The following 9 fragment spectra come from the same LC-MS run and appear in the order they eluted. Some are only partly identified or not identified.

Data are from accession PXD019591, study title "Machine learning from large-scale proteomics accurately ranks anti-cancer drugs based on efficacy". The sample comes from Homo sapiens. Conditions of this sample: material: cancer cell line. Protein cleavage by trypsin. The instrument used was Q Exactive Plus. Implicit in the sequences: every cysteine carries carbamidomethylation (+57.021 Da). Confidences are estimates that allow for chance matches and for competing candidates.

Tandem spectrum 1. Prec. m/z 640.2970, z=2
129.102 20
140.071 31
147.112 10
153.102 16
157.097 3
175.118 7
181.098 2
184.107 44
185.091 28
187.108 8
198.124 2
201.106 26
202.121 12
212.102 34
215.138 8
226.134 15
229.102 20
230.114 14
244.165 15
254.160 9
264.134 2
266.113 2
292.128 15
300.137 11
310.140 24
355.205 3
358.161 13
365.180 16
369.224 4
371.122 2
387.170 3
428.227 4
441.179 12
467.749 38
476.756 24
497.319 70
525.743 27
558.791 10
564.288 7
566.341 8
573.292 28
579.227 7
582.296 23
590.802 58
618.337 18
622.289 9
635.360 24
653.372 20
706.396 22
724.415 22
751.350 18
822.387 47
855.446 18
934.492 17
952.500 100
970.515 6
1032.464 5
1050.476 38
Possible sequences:
- QTPMASS(+79.97)PRPK, 98%
Calculated monoisotopic mass: 1278.5792 Da; Cleavages seen: 6 of 10; Protein: Heterochromatin protein 1-binding protein 3 (HP1BP3, Q5SSJ5); Residues: 150-160; Observed mass: 1278.579 Da
Annotated peaks: 147.112 = y1, 244.165 = y2, 497.319 = y4, 751.350 = y6, 822.387 = y7, 1050.476 = y9, 525.743 = y9^2+, 230.114 = b2, 129.102 = y1-H2O, 566.341 = y5-H3PO4, 653.372 = y6-H3PO4, 724.415 = y7-H3PO4, 855.446 = y8-H3PO4, 428.227 = y8-H3PO4^2+, 952.500 = y9-H3PO4, 1032.464 = y9-H2O, 476.756 = y9-H3PO4^2+, 212.102 = b2-H2O, 310.140 = b3-NH3, 441.179 = b4-NH3, 202.121 = a2, 201.106 = PM-CO internal, 229.102 = PM internal, 254.160 = PR internal, 300.137 = PMA internal, 387.170 = PMAS internal

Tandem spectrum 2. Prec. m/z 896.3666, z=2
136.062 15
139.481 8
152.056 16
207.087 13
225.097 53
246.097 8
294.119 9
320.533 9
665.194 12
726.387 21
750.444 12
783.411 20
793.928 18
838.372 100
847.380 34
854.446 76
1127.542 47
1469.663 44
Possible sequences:
- HSS(+79.97)TGDSADAGPPAAGSAR, 60%
- HSST(+79.97)GDSADAGPPAAGSAR, 30%
The fragments leave the site open.
Protein: Capping protein-inhibiting regulator of actin dynamics (CRACD, Q6ZU35); Residues: 872-890; Observed mass: 1790.719 Da
Annotated peaks under the best match: 726.387 = y8, 783.411 = y9, 854.446 = y10, 1127.542 = y13, 225.097 = b2, 665.194 = b6, 1469.663 = y17-H3PO4, 207.087 = b2-H2O, 294.119 = b3-H3PO4, 847.380 = precursor-H3PO4^2+

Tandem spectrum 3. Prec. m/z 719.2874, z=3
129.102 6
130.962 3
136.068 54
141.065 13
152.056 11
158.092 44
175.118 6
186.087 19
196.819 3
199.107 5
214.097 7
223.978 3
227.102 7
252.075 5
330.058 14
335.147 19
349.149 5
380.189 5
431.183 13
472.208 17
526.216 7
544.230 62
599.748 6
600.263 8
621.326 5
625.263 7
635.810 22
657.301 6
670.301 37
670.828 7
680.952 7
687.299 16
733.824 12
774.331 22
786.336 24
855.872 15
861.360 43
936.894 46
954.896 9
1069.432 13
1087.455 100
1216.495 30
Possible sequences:
- NAYSS(+79.97)SHLEPESSSQHCR, 35%
- NAYS(+79.97)SSHLEPESSSQHCR, 35%
- NAYSSS(+79.97)HLEPESSSQHCR, 25%
The fragments leave the site open.
Protein: FERM domain-containing protein 4B (FRMD4B, Q9Y2L6); Residues: 672-689; Observed mass: 2154.840 Da
Annotated peaks under the best match: 175.118 = y1, 335.147 = y2, 472.208 = y3, 600.263 = y4, 687.299 = y5, 774.331 = y6, 861.360 = y7, 431.183 = y7^2+, 1087.455 = y9, 544.230 = y9^2+, 1216.495 = y10, 733.824 = y12^2+, 186.087 = b2, 349.149 = b3, 1069.432 = y9-H2O, 599.748 = y10-H2O^2+, 936.894 = y16-H3PO4^2+, 158.092 = a2, 199.107 = EP-CO internal, 227.102 = EP internal, 380.189 = HLE internal

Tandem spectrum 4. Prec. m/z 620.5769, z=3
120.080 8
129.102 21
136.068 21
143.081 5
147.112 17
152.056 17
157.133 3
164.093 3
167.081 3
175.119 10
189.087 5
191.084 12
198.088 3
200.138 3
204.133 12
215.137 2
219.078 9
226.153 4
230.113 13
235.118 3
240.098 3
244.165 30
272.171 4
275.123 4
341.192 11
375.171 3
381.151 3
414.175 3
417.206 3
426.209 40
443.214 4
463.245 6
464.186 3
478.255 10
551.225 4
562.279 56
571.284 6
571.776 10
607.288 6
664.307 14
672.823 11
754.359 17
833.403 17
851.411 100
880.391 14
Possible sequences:
- MSTS(+79.97)QNS(+79.97)IPFEHHGK, 45%
- MST(+79.97)SQNS(+79.97)IPFEHHGK, 25%
- MST(+79.97)S(+79.97)QNSIPFEHHGK, 15%
- MS(+79.97)TSQNS(+79.97)IPFEHHGK, 5%
The fragments leave the site open.
Protein: Isoform 2 of Casein kinase I isoform delta (CSNK1D, P48730-2); Residues: 395-409; Observed mass: 1858.709 Da
Annotated peaks under the best match: 147.112 = y1, 204.133 = y2, 341.192 = y3, 607.288 = y5, 754.359 = y6, 851.411 = y7, 426.209 = y7^2+, 219.078 = b2, 129.102 = y1-H2O, 833.403 = y7-H2O, 417.206 = y7-H2O^2+, 191.084 = a2, 189.087 = ST internal, 275.123 = HH internal, 414.175 = FEH internal, 120.080 = imm F

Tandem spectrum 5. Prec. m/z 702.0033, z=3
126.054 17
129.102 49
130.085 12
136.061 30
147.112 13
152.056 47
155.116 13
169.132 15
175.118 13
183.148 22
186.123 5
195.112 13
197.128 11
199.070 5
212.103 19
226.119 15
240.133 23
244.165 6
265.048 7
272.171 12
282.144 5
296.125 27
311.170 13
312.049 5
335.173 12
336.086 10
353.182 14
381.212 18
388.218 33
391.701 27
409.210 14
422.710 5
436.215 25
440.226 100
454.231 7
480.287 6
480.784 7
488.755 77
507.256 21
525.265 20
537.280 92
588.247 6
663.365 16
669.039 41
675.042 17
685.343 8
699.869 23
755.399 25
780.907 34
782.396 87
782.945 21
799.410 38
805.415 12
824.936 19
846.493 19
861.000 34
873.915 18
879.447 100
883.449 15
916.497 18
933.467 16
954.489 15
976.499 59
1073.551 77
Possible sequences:
- S(+79.97)EPLPPSATAPPPPGPMQPR, 98%
Calculated monoisotopic mass: 2102.9860 Da; Cleavages seen: 8 of 19; Protein: Histone deacetylase 7 (HDAC7, Q8WUI4); Residues: 358-377; Observed mass: 2102.988 Da
Annotated peaks: 175.118 = y1, 272.171 = y2, 685.343 = y6, 782.396 = y7, 391.701 = y7^2+, 879.447 = y8, 440.226 = y8^2+, 976.499 = y9, 488.755 = y9^2+, 1073.551 = y10, 537.280 = y10^2+, 799.410 = y16^2+, 199.070 = b2-H3PO4, 296.125 = b3-H3PO4, 409.210 = b4-H3PO4, 933.467 = b10-H3PO4, 195.112 = PP internal, 226.119 = QP internal, 282.144 = PPS internal, 353.182 = PPSA internal, 454.231 = PPSAT internal, 525.265 = PPSATA internal

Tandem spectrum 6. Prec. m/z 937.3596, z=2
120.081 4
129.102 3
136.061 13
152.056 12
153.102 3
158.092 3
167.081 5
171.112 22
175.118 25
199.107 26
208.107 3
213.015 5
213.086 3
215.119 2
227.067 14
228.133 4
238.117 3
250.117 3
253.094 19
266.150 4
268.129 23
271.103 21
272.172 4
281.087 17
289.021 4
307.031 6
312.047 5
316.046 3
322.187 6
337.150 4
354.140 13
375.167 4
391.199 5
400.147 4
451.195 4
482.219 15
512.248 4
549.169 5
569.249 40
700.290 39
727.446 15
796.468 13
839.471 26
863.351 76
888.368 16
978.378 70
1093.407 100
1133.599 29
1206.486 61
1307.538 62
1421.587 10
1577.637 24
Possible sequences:
- TPS(+79.97)SNTLDDYMSCFR, 95%
Calculated monoisotopic mass: 1872.7060 Da; Cleavages seen: 12 of 14; Protein: Dual specificity protein kinase TTK (TTK, P33981); Residues: 453-467; Observed mass: 1872.705 Da
Annotated peaks: 175.118 = y1, 322.187 = y2, 482.219 = y3, 569.249 = y4, 700.290 = y5, 863.351 = y6, 978.378 = y7, 1093.407 = y8, 1206.486 = y9, 1307.538 = y10, 1421.587 = y11, 199.107 = b2, 158.092 = y1-NH3, 1577.637 = y13-H3PO4, 268.129 = b3-H3PO4, 549.169 = b5-H2O, 171.112 = a2, 888.368 = precursor-H3PO4^2+, 120.081 = imm F

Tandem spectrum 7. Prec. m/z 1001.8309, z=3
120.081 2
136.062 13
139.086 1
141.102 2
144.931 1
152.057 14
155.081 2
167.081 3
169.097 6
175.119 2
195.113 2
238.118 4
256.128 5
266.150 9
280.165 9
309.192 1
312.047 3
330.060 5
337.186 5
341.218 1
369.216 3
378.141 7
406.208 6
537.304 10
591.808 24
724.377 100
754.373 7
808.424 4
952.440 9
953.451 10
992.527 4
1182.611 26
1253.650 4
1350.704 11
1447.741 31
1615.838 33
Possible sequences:
- S(+79.97)PLGSTASAPAPSALPAPPAPPVFHGMLER, 90%
Calculated monoisotopic mass: 3002.4725 Da; Cleavages seen: 8 of 29; Protein: Histone-lysine N-methyltransferase SETDB1 (SETDB1, Q15047); Residues: 528-557; Observed mass: 3002.471 Da
Annotated peaks: 175.119 = y1, 1182.611 = y10, 591.808 = y10^2+, 1253.650 = y11, 1350.704 = y12, 1447.741 = y13, 724.377 = y13^2+, 1615.838 = y15, 808.424 = y15^2+, 992.527 = y19^2+, 378.141 = b3, 167.081 = b2-H3PO4, 280.165 = b3-H3PO4, 337.186 = b4-H3PO4, 754.373 = b9-H3PO4, 141.102 = AP-CO internal, 169.097 = AP internal, 195.113 = PP internal, 238.118 = SAP-H2O internal, 256.128 = SAP internal, 266.150 = PAP internal, 369.216 = PSAL internal, 537.304 = PAPSAL internal, 120.081 = imm F

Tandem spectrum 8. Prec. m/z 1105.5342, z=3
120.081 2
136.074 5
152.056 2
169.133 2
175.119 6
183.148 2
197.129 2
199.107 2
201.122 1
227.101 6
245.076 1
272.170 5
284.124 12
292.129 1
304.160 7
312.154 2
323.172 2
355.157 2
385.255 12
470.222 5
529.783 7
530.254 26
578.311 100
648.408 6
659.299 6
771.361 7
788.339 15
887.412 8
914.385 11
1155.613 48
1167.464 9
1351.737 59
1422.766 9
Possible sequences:
- LT(+79.97)DPKEDPIYDEPEGLAPVPPQGLYDLPR, 45%
- LTDPKEDPIY(+79.97)DEPEGLAPVPPQGLYDLPR, 45%
The fragments leave the site open.
Protein: Docking protein 1 (DOK1, Q99704); Residues: 353-381; Observed mass: 3313.581 Da
Annotated peaks under the best match: 175.119 = y1, 272.170 = y2, 385.255 = y3, 529.783 = y9^2+, 1155.613 = y10, 578.311 = y10^2+, 1351.737 = y12, 1422.766 = y13, 323.172 = y5-H2O^2+, 197.129 = b2-H3PO4, 312.154 = b3-H3PO4, 788.339 = b13-H2O^2+, 199.107 = EP-CO internal, 227.101 = EP internal, 245.076 = ED internal, 284.124 = PEG internal, 470.222 = DPKE internal, 136.074 = imm Y

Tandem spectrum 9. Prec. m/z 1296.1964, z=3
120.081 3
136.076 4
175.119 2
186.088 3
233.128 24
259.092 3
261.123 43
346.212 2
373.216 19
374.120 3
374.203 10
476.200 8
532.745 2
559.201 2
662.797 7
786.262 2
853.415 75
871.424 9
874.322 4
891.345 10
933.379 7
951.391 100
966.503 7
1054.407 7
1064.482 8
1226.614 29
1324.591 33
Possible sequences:
- ANFDEENAYFEDEEEDSSNVDLPYIPAENS(+79.97)PTR, 90%
Calculated monoisotopic mass: 3885.5691 Da; Cleavages seen: 8 of 32; Protein: ATP-dependent RNA helicase DDX42 (DDX42, Q86XP3); Residues: 67-99; Observed mass: 3885.567 Da
Annotated peaks: 175.119 = y1, 373.216 = y3, 951.391 = y8, 476.200 = y8^2+, 1064.482 = y9, 532.745 = y9^2+, 1324.591 = y11, 662.797 = y11^2+, 186.088 = b2, 891.345 = b8, 1054.407 = b9, 853.415 = y8-H3PO4, 933.379 = y8-H2O, 966.503 = y9-H3PO4, 1226.614 = y11-H3PO4, 874.322 = b8-NH3, 233.128 = PY-CO internal, 259.092 = EE internal, 261.123 = PY internal, 374.120 = DEE internal, 120.081 = imm F, 136.076 = imm Y